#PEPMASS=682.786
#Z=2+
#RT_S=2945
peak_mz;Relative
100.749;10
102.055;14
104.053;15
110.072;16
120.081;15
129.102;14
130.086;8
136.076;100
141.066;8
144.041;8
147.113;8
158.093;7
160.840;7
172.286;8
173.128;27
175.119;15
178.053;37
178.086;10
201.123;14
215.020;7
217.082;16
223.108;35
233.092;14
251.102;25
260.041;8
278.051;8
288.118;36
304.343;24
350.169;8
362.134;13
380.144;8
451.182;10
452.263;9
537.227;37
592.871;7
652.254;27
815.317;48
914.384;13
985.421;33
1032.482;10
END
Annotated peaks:
175.119	y1
537.227	y4
652.254	y5
815.317	y6
914.384	y7
985.421	y8
251.102	b2
380.144	b3
451.182	b4
158.093	y1-NH3
233.092	b2-H2O
362.134	b3-H2O
223.108	a2
217.082	internal SE
288.118	internal SEA
102.055	immonium E
104.053	immonium M
136.076	immonium Y
Suggested sequence: YSEAVYDAC(cam)MR, 99%
Elemental formula: C57H85N15O20S2
Theoretical neutral mass: 1363.5537 Da
Share of listed intensity explained: 63%
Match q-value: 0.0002
Measured neutral mass: 1363.557 Da
Order not shown by the fragments: Y1-S2, A8-M10

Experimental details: The sample was digested using trypsin. Source instrument: Q Exactive.